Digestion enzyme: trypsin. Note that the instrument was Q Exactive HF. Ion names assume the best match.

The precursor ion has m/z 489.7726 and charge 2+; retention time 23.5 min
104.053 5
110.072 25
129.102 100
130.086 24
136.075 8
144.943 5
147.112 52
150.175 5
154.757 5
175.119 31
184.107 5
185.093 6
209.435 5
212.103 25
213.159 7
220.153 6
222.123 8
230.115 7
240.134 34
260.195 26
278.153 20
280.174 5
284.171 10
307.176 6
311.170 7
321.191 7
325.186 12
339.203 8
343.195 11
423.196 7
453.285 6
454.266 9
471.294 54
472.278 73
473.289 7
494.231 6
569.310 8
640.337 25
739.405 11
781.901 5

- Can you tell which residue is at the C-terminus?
  K (lysine).

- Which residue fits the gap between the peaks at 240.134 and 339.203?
  Gap 99.069: valine (V), residue mass 99.068.

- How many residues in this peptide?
  Residues: 9.

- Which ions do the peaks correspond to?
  {"imm. H": 110.072, "y1-H2O": 129.102, "y1-NH3": 130.086, "y1": 147.112, "b2-H2O": 222.123, "b2": 240.134, "y2": 284.171, "b3-H2O": 321.191, "b3": 339.203, "internal-GDLH": 423.196, "y5": 569.310, "y6": 640.337, "y7": 739.405}

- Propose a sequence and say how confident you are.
  (-17.03)-QKVAGDLHK, probability 0.99